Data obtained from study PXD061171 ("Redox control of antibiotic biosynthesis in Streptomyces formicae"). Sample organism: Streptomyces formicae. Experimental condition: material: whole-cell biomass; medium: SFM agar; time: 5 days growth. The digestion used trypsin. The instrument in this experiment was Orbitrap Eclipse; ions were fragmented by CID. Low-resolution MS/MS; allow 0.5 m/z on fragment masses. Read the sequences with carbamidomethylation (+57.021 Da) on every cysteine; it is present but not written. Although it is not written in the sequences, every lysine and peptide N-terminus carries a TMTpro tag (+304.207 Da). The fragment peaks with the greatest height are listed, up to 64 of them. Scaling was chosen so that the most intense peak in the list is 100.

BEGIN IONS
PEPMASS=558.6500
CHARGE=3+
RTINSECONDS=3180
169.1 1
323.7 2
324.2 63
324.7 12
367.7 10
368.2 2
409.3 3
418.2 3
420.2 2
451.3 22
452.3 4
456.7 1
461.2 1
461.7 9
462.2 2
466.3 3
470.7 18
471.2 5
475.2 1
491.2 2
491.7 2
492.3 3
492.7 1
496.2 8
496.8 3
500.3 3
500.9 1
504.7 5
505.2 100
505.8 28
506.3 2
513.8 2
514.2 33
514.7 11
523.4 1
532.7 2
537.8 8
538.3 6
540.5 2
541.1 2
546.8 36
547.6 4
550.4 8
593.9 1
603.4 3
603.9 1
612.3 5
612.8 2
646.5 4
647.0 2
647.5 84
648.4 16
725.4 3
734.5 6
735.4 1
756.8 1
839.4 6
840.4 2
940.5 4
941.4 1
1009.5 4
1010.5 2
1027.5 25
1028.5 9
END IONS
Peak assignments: 451.3 is y1 +K, 550.4 is y2 +V, 647.5 is y3 +P, 324.2 is y3++, 734.5 is y4 +S, 367.7 is y4++, 418.2 is y5++ +T, 546.8 is y8++ +AAN, 725.4 is b4, 839.4 is b5 +N, 420.2 is b5++, 940.5 is b6 +T, 470.7 is b6++, 1027.5 is b7 +S, 514.2 is b7++, 612.3 is b9++ +PV, 409.3 is y5-H2O++, 466.3 is y6-H2O++, 461.7 is b6-H2O++, 1009.5 is b7-H2O, 505.2 is b7-H2O++, 452.3 is y1 M+1, 648.4 is y3 M+1, 735.4 is y4 M+1, 840.4 is b5 M+1, 941.4 is b6 M+1, 1028.5 is b7 M+1
Rank 1: YDAANTSPVK [firm, 99%]
Mods: only the fixed ones
Molecular formula: C62[13C]14H122N14[15N]4O23
Calculated monoisotopic mass: 1672.9281 Da
Bond coverage: 7 of 9
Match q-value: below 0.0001
Protein's organism: Streptomyces formicae